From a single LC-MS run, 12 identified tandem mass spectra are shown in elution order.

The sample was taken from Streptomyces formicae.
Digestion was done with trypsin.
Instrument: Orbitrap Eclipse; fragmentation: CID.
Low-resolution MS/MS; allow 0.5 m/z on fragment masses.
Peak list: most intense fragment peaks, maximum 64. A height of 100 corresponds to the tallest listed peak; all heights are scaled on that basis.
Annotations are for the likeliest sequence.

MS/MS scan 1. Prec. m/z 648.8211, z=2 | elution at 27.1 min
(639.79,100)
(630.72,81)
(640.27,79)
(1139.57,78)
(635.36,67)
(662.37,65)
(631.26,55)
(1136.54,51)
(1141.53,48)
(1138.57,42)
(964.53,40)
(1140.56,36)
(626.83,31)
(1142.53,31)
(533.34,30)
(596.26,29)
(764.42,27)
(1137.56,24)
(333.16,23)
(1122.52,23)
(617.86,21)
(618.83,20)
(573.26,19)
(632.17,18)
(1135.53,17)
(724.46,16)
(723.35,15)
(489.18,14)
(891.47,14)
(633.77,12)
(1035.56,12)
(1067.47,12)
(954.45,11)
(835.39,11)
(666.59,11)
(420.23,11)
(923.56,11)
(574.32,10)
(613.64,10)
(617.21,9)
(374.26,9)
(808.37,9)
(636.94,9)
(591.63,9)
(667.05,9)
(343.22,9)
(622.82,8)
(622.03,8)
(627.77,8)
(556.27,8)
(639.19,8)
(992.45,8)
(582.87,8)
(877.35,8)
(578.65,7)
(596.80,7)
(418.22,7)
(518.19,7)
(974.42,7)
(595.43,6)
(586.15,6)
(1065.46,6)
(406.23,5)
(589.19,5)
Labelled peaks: 639.79 precursor-18^2+ | 635.36 b3 | 662.37 y6 | 964.53 b6 | 533.34 y5 | 764.42 b4 | 333.16 y3 | 1122.52 b8 | 891.47 y8 | 1035.56 b7 | 835.39 b5 | 406.23 b1
Likeliest peptide: [TMTpro]-TNDEAEASR (confidence 0.99)
Mods: a TMTpro tag on the N-terminus
Monoisotopic mass: 1295.6278 Da
Bonds covered: 7 of 8
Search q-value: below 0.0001

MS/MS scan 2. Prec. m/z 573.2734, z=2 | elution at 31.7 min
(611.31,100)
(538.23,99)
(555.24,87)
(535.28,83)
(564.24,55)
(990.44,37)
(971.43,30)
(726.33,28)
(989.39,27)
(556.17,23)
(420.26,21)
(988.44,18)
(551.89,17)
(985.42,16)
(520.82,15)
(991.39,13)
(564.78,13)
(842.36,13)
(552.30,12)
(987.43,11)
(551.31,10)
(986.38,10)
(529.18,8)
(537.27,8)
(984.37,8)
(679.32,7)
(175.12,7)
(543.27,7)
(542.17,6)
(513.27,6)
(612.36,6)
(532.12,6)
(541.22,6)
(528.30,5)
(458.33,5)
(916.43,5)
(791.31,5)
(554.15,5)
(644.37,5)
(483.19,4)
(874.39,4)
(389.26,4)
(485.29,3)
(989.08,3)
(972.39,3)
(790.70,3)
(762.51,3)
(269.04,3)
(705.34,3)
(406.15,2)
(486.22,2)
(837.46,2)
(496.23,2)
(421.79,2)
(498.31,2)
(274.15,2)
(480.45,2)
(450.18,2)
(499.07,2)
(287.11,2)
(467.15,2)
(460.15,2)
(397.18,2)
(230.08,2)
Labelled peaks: 611.31 y5 | 535.28 b2 | 564.24 precursor-18^2+ | 971.43 b6 | 726.33 y6 | 420.26 b1 | 842.36 b5 | 679.32 b4 | 175.12 y1 | 612.36 y5 13C | 972.39 b6 13C | 450.18 y3-17 | 287.11 y2-17 | 467.15 y3
Likeliest peptide: [TMTpro]-DDSGYER (confidence 0.98)
Mods: a TMTpro tag on the N-terminus
Monoisotopic mass: 1144.5321 Da
Bonds covered: 5 of 6
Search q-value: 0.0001

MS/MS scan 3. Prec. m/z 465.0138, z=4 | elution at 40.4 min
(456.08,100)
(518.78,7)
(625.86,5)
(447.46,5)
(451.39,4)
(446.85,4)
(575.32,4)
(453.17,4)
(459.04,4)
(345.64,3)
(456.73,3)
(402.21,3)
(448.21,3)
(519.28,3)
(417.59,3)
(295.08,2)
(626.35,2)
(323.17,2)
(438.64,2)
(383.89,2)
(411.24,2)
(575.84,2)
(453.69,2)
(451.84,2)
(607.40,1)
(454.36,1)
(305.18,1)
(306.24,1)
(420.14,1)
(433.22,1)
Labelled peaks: 451.39 y1
Likeliest peptide: [TMTpro]-QSSTLEDQGRK[TMTpro] (confidence 0.90)
Mods: a TMTpro tag on the N-terminus and a TMTpro tag on K11
Monoisotopic mass: 1856.0249 Da
Bonds covered: 1 of 10
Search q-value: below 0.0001

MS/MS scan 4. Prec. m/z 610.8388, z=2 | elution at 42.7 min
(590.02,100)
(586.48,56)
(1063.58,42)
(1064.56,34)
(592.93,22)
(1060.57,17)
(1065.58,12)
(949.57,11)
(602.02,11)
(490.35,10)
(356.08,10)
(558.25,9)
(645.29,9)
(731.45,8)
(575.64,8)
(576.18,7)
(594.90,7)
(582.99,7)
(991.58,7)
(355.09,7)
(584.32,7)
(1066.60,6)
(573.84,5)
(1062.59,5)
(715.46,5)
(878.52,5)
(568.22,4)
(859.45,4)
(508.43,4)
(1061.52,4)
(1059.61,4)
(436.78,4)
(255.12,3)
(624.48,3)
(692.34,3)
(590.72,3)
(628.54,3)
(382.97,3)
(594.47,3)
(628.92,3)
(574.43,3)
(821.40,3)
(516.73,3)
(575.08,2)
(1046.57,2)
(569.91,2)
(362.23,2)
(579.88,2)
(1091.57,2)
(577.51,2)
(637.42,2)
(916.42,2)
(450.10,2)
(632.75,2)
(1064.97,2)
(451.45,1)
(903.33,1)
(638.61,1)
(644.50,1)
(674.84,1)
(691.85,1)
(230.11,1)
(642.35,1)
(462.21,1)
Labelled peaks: 949.57 b8 | 602.02 precursor-18^2+ | 490.35 b3 | 731.45 y7 | 715.46 b6 | 878.52 b7 | 859.45 y9 | 255.12 y2-17 | 1046.57 b9 | 362.23 b1
Likeliest peptide: [TMTpro]-GGAPGAYAPR (confidence 0.90)
Mods: a TMTpro tag on the N-terminus
Monoisotopic mass: 1219.6634 Da
Bonds covered: 6 of 9
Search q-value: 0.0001

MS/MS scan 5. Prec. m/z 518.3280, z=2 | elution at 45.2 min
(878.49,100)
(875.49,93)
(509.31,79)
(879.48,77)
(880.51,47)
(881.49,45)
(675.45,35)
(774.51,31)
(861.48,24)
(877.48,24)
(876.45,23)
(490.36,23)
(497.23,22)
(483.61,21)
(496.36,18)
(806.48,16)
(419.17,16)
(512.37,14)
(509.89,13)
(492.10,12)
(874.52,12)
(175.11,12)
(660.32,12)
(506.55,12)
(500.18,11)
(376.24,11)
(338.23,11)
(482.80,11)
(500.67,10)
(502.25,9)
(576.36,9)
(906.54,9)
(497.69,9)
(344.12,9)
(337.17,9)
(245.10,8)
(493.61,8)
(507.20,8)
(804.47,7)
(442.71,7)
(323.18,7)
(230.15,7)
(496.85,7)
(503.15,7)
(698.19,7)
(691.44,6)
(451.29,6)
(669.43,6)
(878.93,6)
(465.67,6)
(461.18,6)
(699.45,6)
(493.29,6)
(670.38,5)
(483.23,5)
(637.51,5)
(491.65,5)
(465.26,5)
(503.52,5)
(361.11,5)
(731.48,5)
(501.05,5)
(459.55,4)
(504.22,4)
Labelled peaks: 509.31 precursor-18^2+ | 675.45 b4 | 774.51 b5 | 861.48 b6 | 175.11 y1 | 660.32 y6 | 376.24 b1 | 576.36 b3 | 344.12 y3-17 | 245.10 y2-17 | 361.11 y3
Likeliest peptide: [TMTpro]-ATVVVSR (confidence 0.95)
Mods: a TMTpro tag on the N-terminus
Monoisotopic mass: 1034.6409 Da
Bonds covered: 5 of 6
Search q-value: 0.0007

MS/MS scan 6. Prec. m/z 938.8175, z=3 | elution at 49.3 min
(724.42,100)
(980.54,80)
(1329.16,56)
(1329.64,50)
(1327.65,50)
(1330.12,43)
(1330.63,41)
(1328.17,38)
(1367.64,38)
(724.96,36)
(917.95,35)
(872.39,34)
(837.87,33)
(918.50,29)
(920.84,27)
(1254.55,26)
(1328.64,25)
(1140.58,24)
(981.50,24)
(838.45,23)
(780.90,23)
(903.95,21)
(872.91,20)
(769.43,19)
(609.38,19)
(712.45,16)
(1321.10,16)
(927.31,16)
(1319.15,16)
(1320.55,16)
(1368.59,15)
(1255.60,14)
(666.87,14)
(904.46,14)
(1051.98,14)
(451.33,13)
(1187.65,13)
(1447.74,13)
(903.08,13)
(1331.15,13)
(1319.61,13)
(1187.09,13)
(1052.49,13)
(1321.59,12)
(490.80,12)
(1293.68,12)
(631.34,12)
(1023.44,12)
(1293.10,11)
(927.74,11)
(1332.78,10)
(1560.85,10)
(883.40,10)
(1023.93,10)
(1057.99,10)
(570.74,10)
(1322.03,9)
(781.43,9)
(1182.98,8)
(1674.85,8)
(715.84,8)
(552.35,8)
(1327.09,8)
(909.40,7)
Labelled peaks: 724.42 b11^2+ | 980.54 y6 | 1367.64 y9 | 917.95 b14^2+ | 837.87 b13^2+ | 1254.55 y8 | 1140.58 y7 | 981.50 y6 13C | 780.90 b12^2+ | 769.43 y4 | 609.38 y3 | 712.45 b3 | 1368.59 y9 13C | 1255.60 y8 13C | 666.87 b10^2+ | 1051.98 y17^2+ | 451.33 y1 | 1447.74 b11 | 1187.09 y19^2+ | 490.80 y6^2+ | 631.34 b9^2+ | 1023.44 b16^2+ | 1332.78 b10 | 1560.85 b12 | 883.40 y5 | 570.74 y7^2+ | 1182.98 b19^2+ | 1674.85 b13 | 552.35 y2
Likeliest peptide: [TMTpro]-HNRPPANGLADINC[Carbamidomethyl]PNC[Carbamidomethyl]GTK[TMTpro] (confidence 0.99)
Mods: a TMTpro tag on the N-terminus, carbamidomethylation on C14, carbamidomethylation on C17 and a TMTpro tag on K20
Monoisotopic mass: 2813.4310 Da
Bonds covered: 13 of 19
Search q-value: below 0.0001

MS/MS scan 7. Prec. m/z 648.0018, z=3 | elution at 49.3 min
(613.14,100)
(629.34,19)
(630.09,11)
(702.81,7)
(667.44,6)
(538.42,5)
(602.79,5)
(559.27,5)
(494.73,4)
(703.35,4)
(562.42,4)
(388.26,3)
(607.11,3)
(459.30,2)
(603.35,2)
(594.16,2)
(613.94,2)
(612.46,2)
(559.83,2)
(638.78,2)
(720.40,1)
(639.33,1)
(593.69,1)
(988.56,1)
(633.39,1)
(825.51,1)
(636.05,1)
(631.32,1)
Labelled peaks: 629.34 b10-18^2+ | 702.81 b11^2+ | 667.44 y3 | 538.42 y2 | 602.79 b9^2+ | 559.27 b8^2+ | 494.73 b7^2+ | 459.30 b6^2+ | 988.56 b7
Likeliest peptide: [TMTpro]-EPAEDAAESAEK[TMTpro]S (confidence 0.90)
Mods: a TMTpro tag on the N-terminus and a TMTpro tag on K12
Monoisotopic mass: 1940.9824 Da
Bonds covered: 6 of 12
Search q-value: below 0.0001

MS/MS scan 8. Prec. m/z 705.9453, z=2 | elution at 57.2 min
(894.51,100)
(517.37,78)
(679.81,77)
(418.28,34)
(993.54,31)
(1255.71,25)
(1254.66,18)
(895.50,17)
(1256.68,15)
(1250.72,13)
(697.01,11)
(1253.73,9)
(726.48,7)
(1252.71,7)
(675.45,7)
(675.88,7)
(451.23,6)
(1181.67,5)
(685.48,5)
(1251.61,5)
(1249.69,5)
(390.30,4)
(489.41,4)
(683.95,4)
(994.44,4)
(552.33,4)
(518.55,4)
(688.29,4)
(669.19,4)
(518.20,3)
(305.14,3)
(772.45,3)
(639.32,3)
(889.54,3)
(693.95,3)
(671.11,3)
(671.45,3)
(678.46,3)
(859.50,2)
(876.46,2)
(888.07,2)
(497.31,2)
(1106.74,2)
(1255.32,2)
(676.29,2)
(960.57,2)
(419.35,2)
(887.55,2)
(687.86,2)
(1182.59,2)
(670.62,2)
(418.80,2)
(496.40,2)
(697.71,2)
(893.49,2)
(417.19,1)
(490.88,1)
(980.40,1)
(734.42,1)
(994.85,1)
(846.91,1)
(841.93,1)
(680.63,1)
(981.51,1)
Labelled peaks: 894.51 y6 | 517.37 b2 | 418.28 b1 | 993.54 y7 | 895.50 y6 13C | 697.01 precursor-18^2+ | 726.48 y4 | 451.23 y1 | 685.48 b4 | 390.30 a1 | 489.41 a2 | 994.44 y7 13C | 552.33 y2 | 518.20 b2 13C | 772.45 b5 | 639.32 y3 | 859.50 b6 | 876.46 y6-18 | 497.31 y7^2+ | 960.57 b7
Likeliest peptide: [TMTpro]-LVPASSTK[TMTpro] (confidence 0.99)
Mods: a TMTpro tag on the N-terminus and a TMTpro tag on K8
Monoisotopic mass: 1409.8739 Da
Bonds covered: 6 of 7
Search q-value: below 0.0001

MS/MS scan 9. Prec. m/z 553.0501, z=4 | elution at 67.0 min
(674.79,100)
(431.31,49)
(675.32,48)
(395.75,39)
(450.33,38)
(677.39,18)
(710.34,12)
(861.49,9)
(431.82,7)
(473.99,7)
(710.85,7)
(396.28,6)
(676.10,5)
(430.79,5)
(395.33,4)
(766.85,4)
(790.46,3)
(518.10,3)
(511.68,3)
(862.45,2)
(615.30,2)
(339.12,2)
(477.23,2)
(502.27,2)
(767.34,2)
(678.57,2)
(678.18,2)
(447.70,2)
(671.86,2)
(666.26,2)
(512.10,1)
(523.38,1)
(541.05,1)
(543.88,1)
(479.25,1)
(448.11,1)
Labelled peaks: 674.79 y12^2+ | 431.31 b6^2+ | 395.75 b5^2+ | 450.33 y12^3+ | 677.39 b4 | 710.34 y13^2+ | 861.49 b6 | 766.85 y14^2+ | 790.46 b5 | 862.45 b6 13C | 615.30 y5 | 477.23 b2
Likeliest peptide: [TMTpro]-TAAELAPEIDAHAPTLER (confidence 0.90)
Mods: a TMTpro tag on the N-terminus
Monoisotopic mass: 2208.1711 Da
Bonds covered: 5 of 17
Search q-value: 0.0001

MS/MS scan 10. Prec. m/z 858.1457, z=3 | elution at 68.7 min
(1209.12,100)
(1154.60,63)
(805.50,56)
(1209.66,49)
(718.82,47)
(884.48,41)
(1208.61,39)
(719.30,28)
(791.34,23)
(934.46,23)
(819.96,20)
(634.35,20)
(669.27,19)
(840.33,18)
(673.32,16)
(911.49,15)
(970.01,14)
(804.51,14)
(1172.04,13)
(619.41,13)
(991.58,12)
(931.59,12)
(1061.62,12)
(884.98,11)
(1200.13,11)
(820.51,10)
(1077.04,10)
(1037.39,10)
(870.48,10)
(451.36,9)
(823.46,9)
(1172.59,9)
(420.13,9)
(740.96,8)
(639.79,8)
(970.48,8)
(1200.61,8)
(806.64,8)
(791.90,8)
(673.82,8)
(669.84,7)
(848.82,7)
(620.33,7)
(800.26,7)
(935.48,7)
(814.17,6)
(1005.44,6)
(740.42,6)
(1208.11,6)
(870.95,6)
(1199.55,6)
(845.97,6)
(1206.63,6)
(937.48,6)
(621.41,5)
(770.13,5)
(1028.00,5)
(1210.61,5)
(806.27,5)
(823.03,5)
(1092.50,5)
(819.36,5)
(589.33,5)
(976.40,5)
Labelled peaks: 805.50 y5 | 718.82 y15^3+ | 884.48 b11^2+ | 934.46 b6 | 819.96 y10^2+ | 634.35 b3 | 970.01 y13^2+ | 991.58 y6 | 1061.62 b15^2+ | 1077.04 y15^2+ | 451.36 y1 | 420.13 b1 | 740.96 y8^2+ | 791.90 b10^2+ | 935.48 b6 13C | 1005.44 b7 | 1092.50 b8 | 819.36 b5
Likeliest peptide: [TMTpro]-DVDANDASGK[TMTpro]WPSGLK[TMTpro] (confidence 0.99)
Mods: a TMTpro tag on the N-terminus, a TMTpro tag on K10 and a TMTpro tag on K16
Monoisotopic mass: 2571.4115 Da
Bonds covered: 9 of 15
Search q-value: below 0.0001

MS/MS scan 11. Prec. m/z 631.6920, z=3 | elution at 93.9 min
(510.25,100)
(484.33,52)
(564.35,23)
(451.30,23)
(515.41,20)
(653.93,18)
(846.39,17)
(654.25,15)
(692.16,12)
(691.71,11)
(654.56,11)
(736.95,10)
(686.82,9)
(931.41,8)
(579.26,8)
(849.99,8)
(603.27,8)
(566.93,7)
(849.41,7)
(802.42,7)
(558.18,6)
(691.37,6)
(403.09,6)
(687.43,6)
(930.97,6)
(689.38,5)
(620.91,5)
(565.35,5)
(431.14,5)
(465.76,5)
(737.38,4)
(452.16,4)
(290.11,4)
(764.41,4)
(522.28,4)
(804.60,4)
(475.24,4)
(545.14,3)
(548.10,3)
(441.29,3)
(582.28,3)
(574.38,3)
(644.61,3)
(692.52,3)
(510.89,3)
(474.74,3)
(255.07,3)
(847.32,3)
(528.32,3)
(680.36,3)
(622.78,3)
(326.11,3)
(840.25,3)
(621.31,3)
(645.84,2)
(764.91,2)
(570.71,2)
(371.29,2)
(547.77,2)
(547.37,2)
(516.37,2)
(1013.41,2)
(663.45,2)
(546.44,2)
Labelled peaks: 564.35 a3 | 515.41 b8-18^2+ | 846.39 y7 | 736.95 b12-18^2+ | 603.27 y5 | 802.42 b13^2+ | 691.37 b4 | 403.09 y3 | 689.38 b11^2+ | 290.11 y2 | 804.60 b5 | 474.74 b7^2+ | 847.32 y7 13C
Likeliest peptide: [TMTpro]-ISSVLGSVDQSLIDR (confidence 0.90)
Mods: a TMTpro tag on the N-terminus
Monoisotopic mass: 1892.0539 Da
Bonds covered: 8 of 14
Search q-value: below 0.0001

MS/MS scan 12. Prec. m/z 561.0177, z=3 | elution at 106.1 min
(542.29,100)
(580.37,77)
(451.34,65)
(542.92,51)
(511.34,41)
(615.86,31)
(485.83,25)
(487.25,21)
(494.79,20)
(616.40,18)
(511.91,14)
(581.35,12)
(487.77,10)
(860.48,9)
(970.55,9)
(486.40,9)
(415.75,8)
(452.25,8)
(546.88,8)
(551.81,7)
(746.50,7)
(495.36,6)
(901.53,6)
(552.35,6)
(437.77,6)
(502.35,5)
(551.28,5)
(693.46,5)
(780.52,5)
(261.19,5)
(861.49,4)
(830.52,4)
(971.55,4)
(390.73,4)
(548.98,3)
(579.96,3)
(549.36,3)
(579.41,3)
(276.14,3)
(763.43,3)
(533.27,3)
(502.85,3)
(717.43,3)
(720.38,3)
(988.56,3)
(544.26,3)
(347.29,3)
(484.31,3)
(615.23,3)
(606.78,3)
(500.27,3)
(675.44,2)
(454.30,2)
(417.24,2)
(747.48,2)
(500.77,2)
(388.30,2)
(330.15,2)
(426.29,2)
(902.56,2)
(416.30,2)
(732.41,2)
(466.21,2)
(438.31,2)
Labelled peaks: 542.29 b8-18^2+ | 580.37 y2 | 451.34 y1 | 615.86 b9^2+ | 485.83 b7-18^2+ | 494.79 b7^2+ | 581.35 y2 13C | 970.55 b7-18 | 415.75 b5^2+ | 452.25 y1 13C | 901.53 b6 | 693.46 y3 | 780.52 y4 | 830.52 b5 | 971.55 b7-18 13C | 717.43 b4 | 988.56 b7 | 675.44 y3-18 | 426.29 y5^2+ | 902.56 b6 13C
Likeliest peptide: [TMTpro]-LADLLASLEK[TMTpro] (confidence 0.99)
Mods: a TMTpro tag on the N-terminus and a TMTpro tag on K10
Monoisotopic mass: 1680.0319 Da
Bonds covered: 6 of 9
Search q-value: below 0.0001